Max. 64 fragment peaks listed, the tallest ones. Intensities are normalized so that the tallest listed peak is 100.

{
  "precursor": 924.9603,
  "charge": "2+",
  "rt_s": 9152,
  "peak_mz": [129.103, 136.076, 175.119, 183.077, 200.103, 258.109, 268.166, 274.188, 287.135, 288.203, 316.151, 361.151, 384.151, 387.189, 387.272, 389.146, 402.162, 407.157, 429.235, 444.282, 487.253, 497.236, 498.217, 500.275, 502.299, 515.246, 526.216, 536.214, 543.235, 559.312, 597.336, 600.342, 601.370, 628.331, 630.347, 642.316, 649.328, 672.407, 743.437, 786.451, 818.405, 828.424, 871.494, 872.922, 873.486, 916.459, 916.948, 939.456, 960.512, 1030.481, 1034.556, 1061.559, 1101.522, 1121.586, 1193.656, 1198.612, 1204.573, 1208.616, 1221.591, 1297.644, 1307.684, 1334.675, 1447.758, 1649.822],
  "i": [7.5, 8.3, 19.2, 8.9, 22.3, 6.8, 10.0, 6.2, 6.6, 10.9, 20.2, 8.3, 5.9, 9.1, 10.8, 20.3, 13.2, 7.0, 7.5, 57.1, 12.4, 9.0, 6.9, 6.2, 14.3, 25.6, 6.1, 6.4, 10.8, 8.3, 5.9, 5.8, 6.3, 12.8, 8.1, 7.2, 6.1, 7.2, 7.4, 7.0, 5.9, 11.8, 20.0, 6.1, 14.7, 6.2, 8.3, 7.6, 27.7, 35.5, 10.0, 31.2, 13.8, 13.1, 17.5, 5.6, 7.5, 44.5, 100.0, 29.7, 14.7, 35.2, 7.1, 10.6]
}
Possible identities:
1. AQSDLIC[+57.0215]TSSNAVDLVR - 99%
Mods: carbamidomethylation on C7; Calculated mass: 1847.9047 Da; Error: +0.7 ppm; Bond coverage: 15 of 16; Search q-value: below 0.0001; Measured neutral mass: 1847.906 Da
Explained peaks:
175.119,y1
183.077,b2-NH3
200.103,b2
274.188,y2
287.135,b3
316.151,SDL internal
384.151,b4-H2O
387.272,y3
402.162,b4
429.235,SDLI internal
487.253,a5
497.236,b5-H2O
498.217,b5-NH3
502.299,y4
515.246,b5
601.370,y5
628.331,b6
672.407,y6
786.451,y7
873.486,y8
960.512,y9
1061.559,y10
1204.573,y11-NH3
1221.591,y11
1334.675,y12
1447.758,y13
1649.822,y15

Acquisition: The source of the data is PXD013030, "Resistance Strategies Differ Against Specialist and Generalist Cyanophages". Sample conditions: organism: Synechococcus; treatment: cyanophage infection. Protein cleavage by trypsin. Acquisition: HCD on Q Exactive.